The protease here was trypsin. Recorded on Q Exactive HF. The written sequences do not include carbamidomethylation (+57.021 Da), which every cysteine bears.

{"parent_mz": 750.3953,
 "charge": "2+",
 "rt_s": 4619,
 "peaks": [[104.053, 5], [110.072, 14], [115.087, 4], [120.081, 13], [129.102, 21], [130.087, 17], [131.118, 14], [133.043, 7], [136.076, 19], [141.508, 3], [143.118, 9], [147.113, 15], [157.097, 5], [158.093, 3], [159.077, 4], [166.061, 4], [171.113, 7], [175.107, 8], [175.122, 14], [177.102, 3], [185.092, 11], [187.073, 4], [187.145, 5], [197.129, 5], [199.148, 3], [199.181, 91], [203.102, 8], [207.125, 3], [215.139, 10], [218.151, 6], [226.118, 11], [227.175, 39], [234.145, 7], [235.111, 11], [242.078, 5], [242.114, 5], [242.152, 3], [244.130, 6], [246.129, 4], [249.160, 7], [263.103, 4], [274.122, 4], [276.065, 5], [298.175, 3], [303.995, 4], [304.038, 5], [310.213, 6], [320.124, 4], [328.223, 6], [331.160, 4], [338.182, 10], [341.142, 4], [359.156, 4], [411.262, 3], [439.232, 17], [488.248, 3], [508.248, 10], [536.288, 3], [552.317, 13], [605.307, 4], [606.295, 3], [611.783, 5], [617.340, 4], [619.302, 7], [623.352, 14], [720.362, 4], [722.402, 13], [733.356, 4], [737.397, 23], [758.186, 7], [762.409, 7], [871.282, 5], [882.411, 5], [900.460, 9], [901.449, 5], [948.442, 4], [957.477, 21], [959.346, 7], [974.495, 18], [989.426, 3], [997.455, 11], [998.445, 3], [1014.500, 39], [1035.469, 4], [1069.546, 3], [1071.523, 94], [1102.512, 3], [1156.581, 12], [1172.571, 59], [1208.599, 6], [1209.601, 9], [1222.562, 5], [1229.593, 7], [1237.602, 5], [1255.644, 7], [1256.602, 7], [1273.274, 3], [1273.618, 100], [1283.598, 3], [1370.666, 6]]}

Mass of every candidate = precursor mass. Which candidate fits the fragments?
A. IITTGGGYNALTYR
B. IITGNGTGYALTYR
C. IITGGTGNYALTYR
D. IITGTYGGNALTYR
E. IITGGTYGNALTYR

IITTGGGYNALTYR, listed as A.

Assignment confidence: 99%
Fragment ions:
* 175.122 = y1
* 338.182 = y2
* 439.232 = y3
* 552.317 = y4
* 623.352 = y5
* 737.397 = y6
* 900.460 = y7
* 957.477 = y8
* 1014.500 = y9
* 1071.523 = y10
* 1172.571 = y11
* 1273.618 = y12
* 227.175 = b2
* 328.223 = b3
* 158.093 = y1-NH3
* 720.362 = y6-NH3
* 1256.602 = y12-NH3
* 310.213 = b3-H2O
* 411.262 = b4-H2O
* 199.181 = a2
* 159.077 = int TG
* 175.107 = int TT-CO
* 185.092 = int TT-H2O
* 187.145 = int IT-CO
* 197.129 = int IT-H2O
* 203.102 = int TT
* 215.139 = int IT
* 136.076 = Imm-Y